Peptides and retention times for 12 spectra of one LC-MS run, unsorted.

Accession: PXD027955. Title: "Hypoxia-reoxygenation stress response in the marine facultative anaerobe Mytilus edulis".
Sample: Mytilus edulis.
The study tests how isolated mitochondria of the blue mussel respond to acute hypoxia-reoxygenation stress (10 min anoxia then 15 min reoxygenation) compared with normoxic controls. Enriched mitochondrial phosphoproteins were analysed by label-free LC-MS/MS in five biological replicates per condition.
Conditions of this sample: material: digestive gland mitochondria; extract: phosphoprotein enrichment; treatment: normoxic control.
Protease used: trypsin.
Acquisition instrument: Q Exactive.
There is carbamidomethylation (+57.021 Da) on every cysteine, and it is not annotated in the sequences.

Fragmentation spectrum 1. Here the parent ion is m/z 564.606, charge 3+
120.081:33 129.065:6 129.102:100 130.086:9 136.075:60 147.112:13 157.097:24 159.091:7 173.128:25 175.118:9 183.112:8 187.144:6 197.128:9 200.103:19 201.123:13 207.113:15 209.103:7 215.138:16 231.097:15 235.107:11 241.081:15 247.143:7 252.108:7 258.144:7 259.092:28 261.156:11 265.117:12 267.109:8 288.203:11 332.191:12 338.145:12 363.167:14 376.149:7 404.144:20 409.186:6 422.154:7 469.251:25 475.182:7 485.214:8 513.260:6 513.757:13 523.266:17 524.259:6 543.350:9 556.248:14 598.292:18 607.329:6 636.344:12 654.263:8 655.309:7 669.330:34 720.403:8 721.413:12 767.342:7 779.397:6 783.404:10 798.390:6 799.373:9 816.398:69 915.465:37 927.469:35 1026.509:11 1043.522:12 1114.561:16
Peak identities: 147.112 = y1+; 261.156 = y2+; 332.191 = y3+; 469.251 = y4+; 598.292 = y5+; 669.330 = y6+; 816.398 = y7+; 915.465 = y8+; 1043.522 = y9+; 1114.561 = y10+; 157.097 = b2+; 130.086 = y1-NH3+; 798.390 = y7-H2O+; 799.373 = y7-NH3+; 513.260 = y9-H2O++; 513.757 = y9-NH3++; 129.102 = a2+; 258.144 = a3+; 200.103 = internal AQ; 207.113 = internal YA-CO; 209.103 = internal HA; 231.097 = internal EE-CO; 235.107 = internal YA; 241.081 = internal EE-H2O; 247.143 = internal VF; 259.092 = internal EE; 267.109 = internal EH; 338.145 = internal AEH; 363.167 = internal YAQ; 404.144 = internal EEY-H2O; 422.154 = internal EEY; 485.214 = internal FAEH; 120.081 = imm. F; 136.075 = imm. Y
Sequence: GVEEYAQVFAEHANK - 99%
RT (min): 91.6

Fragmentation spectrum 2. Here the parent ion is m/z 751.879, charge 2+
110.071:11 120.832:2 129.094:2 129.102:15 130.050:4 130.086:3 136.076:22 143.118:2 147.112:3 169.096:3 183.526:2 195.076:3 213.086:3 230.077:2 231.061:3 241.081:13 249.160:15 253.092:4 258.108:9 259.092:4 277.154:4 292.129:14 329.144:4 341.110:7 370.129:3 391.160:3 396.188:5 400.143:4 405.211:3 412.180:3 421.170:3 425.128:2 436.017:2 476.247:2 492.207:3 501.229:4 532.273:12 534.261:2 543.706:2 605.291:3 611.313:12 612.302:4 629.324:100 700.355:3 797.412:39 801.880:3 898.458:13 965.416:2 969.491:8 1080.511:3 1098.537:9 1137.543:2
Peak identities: 147.112 = y1+; 532.273 = y5+; 629.324 = y6+; 700.355 = y7+; 797.412 = y8+; 898.458 = y9+; 969.491 = y10+; 1098.537 = y11+; 277.154 = b2+; 405.211 = b3+; 534.261 = b4+; 605.291 = b5+; 129.102 = y1-H2O+; 130.086 = y1-NH3+; 611.313 = y6-H2O+; 612.302 = y6-NH3+; 476.247 = y10-H2O++; 1137.543 = b11-H2O+; 249.160 = a2+; 169.096 = internal PA; 258.108 = internal QE; 292.129 = internal YQ; 329.144 = internal QEA; 396.188 = internal PPSN; 421.170 = internal YQE; 492.207 = internal YQEA; 136.076 = imm. Y
Sequence: IYQEATPAPPSNSK - 99%
RT (min): 40.2

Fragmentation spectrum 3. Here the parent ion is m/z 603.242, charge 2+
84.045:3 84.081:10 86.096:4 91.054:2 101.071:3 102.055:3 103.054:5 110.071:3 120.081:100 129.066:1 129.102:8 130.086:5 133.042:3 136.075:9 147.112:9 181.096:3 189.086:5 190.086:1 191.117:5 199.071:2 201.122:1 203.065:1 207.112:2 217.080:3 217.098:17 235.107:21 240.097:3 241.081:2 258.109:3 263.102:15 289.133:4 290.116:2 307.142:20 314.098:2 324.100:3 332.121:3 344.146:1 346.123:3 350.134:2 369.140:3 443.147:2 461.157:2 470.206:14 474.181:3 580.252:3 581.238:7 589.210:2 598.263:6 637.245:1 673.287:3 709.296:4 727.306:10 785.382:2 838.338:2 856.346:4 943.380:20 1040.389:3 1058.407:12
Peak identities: 147.112 = y1+; 307.142 = y2+; 470.206 = y3+; 598.263 = y4+; 727.306 = y5+; 856.346 = y6+; 943.380 = y7+; 1058.407 = y8+; 263.102 = b2+; 350.134 = b3+; 129.102 = y1-H2O+; 130.086 = y1-NH3+; 289.133 = y2-H2O+; 290.116 = y2-NH3+; 580.252 = y4-H2O+; 581.238 = y4-NH3+; 709.296 = y5-H2O+; 838.338 = y6-H2O+; 1040.389 = y8-H2O+; 332.121 = b3-H2O+; 235.107 = a2+; 189.086 = internal SE-CO; 199.071 = internal SE-H2O; 203.065 = internal DS; 217.080 = internal SE; 240.097 = internal EQ-H2O; 258.109 = internal EQ; 324.100 = internal YC; 346.123 = internal SEE; 474.181 = internal SEEQ; 84.045 = imm. E-H2O; 84.081 = imm. K-NH3; 101.071 = imm. Q; 102.055 = imm. E; 120.081 = imm. F; 133.042 = imm. C(cam); 136.075 = imm. Y
Sequence: FDSEEQYCK - 99%
RT (min): 38.8

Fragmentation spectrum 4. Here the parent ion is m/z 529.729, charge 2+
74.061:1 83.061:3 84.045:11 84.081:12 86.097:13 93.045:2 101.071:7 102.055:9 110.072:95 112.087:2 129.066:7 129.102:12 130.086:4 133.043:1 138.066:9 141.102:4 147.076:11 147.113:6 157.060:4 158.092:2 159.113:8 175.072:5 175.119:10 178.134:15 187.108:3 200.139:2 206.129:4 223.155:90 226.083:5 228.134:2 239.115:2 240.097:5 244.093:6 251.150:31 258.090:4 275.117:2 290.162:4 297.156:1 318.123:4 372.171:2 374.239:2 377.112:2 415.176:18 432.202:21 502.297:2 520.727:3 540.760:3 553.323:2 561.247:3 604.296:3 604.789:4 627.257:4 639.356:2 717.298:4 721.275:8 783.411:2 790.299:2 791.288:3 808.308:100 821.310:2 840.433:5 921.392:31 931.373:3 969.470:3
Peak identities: 175.119 = y1+; 432.202 = y3+; 561.247 = y4+; 721.275 = y5+; 808.308 = y6+; 921.392 = y7+; 251.150 = b2+; 627.257 = b5+; 158.092 = y1-NH3+; 318.123 = y2-NH3+; 415.176 = y3-NH3+; 790.299 = y6-H2O+; 791.288 = y6-NH3+; 223.155 = a2+; 520.727 = prec-H2O++; 258.090 = internal PC; 377.112 = internal SCE; 84.045 = imm. E-H2O; 86.097 = imm. L/I; 102.055 = imm. E; 110.072 = imm. H; 112.087 = imm. R-NH3; 133.043 = imm. C(cam)
Sequence: HISCEPCR - 99%
RT (min): 12.3

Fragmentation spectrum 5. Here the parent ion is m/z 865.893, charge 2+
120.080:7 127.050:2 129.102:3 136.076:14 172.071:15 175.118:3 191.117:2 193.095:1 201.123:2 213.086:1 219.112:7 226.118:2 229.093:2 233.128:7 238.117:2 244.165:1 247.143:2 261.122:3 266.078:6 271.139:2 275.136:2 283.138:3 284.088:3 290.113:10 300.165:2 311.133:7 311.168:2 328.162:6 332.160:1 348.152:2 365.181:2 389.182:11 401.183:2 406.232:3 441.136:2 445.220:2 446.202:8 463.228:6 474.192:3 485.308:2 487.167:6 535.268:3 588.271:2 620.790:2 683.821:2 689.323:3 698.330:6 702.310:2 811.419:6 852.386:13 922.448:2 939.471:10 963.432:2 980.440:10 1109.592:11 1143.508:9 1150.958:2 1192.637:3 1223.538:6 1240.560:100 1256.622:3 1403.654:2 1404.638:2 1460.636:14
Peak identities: 175.118 = y1+; 689.323 = y5+; 852.386 = y6+; 980.440 = y7+; 1240.560 = y9+; 620.790 = y9++; 702.310 = y10++; 1460.636 = y11+; 172.071 = b2+; 271.139 = b3+; 328.162 = b4+; 588.271 = b6+; 1143.508 = b10+; 963.432 = y7-NH3+; 1223.538 = y9-NH3+; 311.133 = b4-NH3+; 474.192 = b5-NH3+; 300.165 = a4+; 233.128 = internal YP-CO; 261.122 = internal YP; 389.182 = internal PYQ; 136.076 = imm. Y
Sequence: GNVGYPYQYTYSYR - 99%
RT (min): 78.3

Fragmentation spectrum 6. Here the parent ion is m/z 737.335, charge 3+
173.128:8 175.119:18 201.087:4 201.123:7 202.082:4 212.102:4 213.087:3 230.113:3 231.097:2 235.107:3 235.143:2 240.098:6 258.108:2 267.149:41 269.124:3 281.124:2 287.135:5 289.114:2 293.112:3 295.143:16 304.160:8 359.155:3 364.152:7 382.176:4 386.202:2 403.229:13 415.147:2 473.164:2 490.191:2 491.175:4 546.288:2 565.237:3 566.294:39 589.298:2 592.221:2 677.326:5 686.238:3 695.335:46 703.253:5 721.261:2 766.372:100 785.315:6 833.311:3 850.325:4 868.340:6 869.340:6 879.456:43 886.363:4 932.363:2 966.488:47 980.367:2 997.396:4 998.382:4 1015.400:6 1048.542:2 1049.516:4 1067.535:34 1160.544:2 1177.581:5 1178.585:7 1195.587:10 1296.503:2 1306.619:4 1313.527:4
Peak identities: 175.119 = y1+; 304.160 = y2+; 403.229 = y3+; 566.294 = y4+; 695.335 = y5+; 766.372 = y6+; 879.456 = y7+; 966.488 = y8+; 1067.535 = y9+; 1195.587 = y10+; 295.143 = b2+; 382.176 = b3+; 785.315 = b7+; 886.363 = b8+; 1015.400 = b9+; 287.135 = y2-NH3+; 386.202 = y3-NH3+; 677.326 = y5-H2O+; 1049.516 = y9-H2O+; 1177.581 = y10-H2O+; 589.298 = y10-H2O++; 1306.619 = y11-H2O+; 565.237 = b5-H2O+; 868.340 = b8-H2O+; 997.396 = b9-H2O+; 998.382 = b9-NH3+; 1313.527 = b12-H2O+; 267.149 = a2+; 173.128 = internal SL-CO; 201.087 = internal AE; 201.123 = internal SL; 202.082 = internal SN; 212.102 = internal QT-H2O; 213.087 = internal TE-H2O; 230.113 = internal QT; 231.097 = internal TE; 235.107 = internal FS; 240.098 = internal EQ-H2O; 258.108 = internal EQ; 289.114 = internal SSN; 293.112 = internal EY; 359.155 = internal TEQ; 364.152 = internal AEY; 869.340 = b8-H2O+ M+1; 1178.585 = y10-H2O+ M+1
Sequence: FFSSNSDTEQTSLAEYVER - 99%
RT (min): 101.9

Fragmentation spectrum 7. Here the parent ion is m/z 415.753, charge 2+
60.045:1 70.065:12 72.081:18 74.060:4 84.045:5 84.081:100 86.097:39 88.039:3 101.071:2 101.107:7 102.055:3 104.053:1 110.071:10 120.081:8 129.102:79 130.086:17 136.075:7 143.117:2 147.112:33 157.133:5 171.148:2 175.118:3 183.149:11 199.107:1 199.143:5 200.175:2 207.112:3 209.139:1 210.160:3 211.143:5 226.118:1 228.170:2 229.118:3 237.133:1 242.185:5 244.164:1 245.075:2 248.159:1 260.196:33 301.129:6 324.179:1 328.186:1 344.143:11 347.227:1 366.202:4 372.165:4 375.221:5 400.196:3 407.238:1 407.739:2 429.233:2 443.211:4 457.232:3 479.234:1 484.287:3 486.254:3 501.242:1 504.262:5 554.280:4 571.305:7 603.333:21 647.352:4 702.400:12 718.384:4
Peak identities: 147.112 = y1+; 260.196 = y2+; 375.221 = y3+; 504.262 = y4+; 603.333 = y5+; 702.400 = y6+; 228.170 = b2+; 571.305 = b5+; 129.102 = y1-H2O+; 130.086 = y1-NH3+; 242.185 = y2-H2O+; 486.254 = y4-H2O+; 210.160 = b2-H2O+; 211.143 = b2-NH3+; 554.280 = b5-NH3+; 101.107 = a1+; 200.175 = a2+; 407.238 = prec-NH3++; 328.186 = internal VVE; 344.143 = internal VED; 443.211 = internal VVED; 72.081 = imm. V; 84.045 = imm. E-H2O; 84.081 = imm. K-NH3; 86.097 = imm. L/I; 88.039 = imm. D; 102.055 = imm. E
Sequence: KVVEDLK - 99%
Apparently also in the isolation window: LAYHVTK, charge 2, m/z 416.24; its peaks: 248.159 = y2+; 347.227 = y3+; 484.287 = y4+; 647.352 = y5+; 718.384 = y6+
RT (min): 17.1

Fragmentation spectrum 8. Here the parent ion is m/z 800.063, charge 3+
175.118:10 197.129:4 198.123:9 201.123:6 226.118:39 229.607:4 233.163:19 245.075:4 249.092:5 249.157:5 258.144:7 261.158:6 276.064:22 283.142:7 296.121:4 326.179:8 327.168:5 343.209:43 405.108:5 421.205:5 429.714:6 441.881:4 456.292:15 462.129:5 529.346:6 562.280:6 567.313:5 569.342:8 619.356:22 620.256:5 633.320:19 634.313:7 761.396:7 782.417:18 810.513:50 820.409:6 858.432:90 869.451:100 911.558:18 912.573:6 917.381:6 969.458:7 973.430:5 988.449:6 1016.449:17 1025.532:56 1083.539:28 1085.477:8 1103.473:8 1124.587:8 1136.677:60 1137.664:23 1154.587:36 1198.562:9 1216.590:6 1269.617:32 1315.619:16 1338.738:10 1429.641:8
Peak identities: 562.280 = y5+; 633.320 = y6+; 858.432 = y8+; 429.714 = y8++; 1083.539 = y10+; 245.075 = b2+; 917.381 = b7+; 1016.449 = b8+; 1103.473 = b9+; 1216.590 = b10+; 1315.619 = b11+; 969.458 = b17++; 258.144 = y2-NH3+; 421.205 = y8-NH3++; 1085.477 = b9-H2O+; 1198.562 = b10-H2O+; 988.449 = a8+
Sequence: EDYCLVHVSLVPQPQATGEQK - 99%
RT (min): 96.7

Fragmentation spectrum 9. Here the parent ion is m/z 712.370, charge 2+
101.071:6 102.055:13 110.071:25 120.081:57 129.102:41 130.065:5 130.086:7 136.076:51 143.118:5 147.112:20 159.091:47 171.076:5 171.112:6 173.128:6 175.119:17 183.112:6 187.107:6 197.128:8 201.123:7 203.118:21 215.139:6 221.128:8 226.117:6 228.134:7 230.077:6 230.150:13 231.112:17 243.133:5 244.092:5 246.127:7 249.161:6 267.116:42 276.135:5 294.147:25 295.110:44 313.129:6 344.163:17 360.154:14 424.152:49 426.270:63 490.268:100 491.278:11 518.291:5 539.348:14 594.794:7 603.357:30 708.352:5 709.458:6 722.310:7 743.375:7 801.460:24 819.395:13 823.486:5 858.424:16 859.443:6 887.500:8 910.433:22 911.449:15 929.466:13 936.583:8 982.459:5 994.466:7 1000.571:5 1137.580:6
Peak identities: 147.112 = y1+; 294.147 = y2+; 490.268 = y4+; 603.357 = y5+; 887.500 = y8+; 295.110 = b2+; 424.152 = b3+; 722.310 = b6+; 129.102 = y1-H2O+; 130.086 = y1-NH3+; 230.150 = y2-CH4SO+; 276.135 = y2-H2O+; 426.270 = y4-CH4SO+; 709.458 = y7-CH4SO+; 936.583 = y9-CH4SO+; 231.112 = b2-CH4SO+; 360.154 = b3-CH4SO+; 267.116 = a2+; 344.163 = internal PVM[Oxidation]; 102.055 = imm. E; 120.081 = imm. F
Sequence: M[Oxidation]FELNAVLPVM[Oxidation]K - 99%
RT (min): 102.4

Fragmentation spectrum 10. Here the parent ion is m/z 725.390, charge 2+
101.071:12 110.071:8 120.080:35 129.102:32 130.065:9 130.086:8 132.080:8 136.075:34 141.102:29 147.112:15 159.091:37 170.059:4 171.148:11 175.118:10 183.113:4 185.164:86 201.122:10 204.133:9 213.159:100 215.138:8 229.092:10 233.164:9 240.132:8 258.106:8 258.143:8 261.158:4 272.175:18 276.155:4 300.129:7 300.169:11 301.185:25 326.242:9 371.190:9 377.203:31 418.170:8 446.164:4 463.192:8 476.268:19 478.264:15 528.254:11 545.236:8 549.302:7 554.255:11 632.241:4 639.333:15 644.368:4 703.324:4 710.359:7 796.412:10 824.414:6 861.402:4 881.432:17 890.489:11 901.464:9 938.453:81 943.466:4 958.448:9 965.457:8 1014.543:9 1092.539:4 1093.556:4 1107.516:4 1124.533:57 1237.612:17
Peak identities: 147.112 = y1+; 276.155 = y2+; 377.203 = y3+; 476.268 = y4+; 639.333 = y5+; 824.414 = y7+; 881.432 = y8+; 938.453 = y9+; 1124.533 = y10+; 1237.612 = y11+; 213.159 = b2+; 326.242 = b3+; 129.102 = y1-H2O+; 130.086 = y1-NH3+; 258.143 = y2-H2O+; 1107.516 = y10-NH3+; 554.255 = y10-NH3++; 185.164 = a2+; 183.113 = internal VT-H2O; 201.122 = internal VT; 229.092 = internal GGN; 272.175 = internal IW-CO; 300.129 = internal GGNA; 300.169 = internal IW; 136.075 = imm. Y; 159.091 = imm. W
Sequence: LVIWGGNAYVTEK - 99%
RT (min): 90.4

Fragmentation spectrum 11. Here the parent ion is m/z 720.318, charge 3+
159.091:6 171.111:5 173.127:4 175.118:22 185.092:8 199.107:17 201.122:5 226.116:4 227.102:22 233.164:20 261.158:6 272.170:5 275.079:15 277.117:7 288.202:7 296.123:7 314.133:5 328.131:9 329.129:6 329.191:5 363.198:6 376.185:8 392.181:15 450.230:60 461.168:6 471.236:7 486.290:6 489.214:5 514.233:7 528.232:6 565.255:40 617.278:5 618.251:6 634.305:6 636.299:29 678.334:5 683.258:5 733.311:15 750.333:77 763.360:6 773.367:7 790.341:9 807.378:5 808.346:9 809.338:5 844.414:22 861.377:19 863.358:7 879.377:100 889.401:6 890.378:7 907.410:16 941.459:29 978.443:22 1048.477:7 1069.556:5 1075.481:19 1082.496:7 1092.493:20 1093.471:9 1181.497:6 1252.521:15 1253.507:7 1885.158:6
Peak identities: 175.118 = y1+; 363.198 = y3+; 450.230 = y4+; 565.255 = y5+; 636.299 = y6+; 750.333 = y7+; 879.377 = y8+; 978.443 = y9+; 1092.493 = y10+; 1252.521 = y11+; 261.158 = b2+; 376.185 = b3+; 808.346 = b7+; 907.410 = b8+; 1181.497 = b10+; 733.311 = y7-NH3+; 861.377 = y8-H2O+; 618.251 = y11-NH3++; 790.341 = b7-H2O+; 889.401 = b8-H2O+; 233.164 = a2+; 171.111 = internal PT-CO; 199.107 = internal PT; 275.079 = internal CN; 296.123 = internal DPT-H2O; 314.133 = internal DPT; 461.168 = internal DPTM[Oxidation]
Sequence: IFDPTM[Oxidation]SVCNVENADSSTR - 99%
RT (min): 91.0

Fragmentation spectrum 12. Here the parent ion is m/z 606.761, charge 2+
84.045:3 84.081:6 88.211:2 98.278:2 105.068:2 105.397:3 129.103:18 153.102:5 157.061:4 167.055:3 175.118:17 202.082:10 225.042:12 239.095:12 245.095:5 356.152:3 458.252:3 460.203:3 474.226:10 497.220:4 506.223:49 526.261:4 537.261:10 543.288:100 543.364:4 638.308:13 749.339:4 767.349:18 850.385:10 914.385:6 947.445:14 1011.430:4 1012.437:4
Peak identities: 175.118 = y1+; 537.261 = y5+; 638.308 = y6+; 767.349 = y7+; 914.385 = y8+; 1011.430 = y9+; 506.223 = y9++; 202.082 = b2+; 749.339 = y7-H2O+; 850.385 = y8-CH4SO+; 947.445 = y9-CH4SO+; 474.226 = y9-CH4SO++; 497.220 = y9-H2O++; 84.045 = imm. E-H2O; 1012.437 = y9+ M+1
Sequence: SNPM[Oxidation]ETSTSSR - 99%
RT (min): 11.7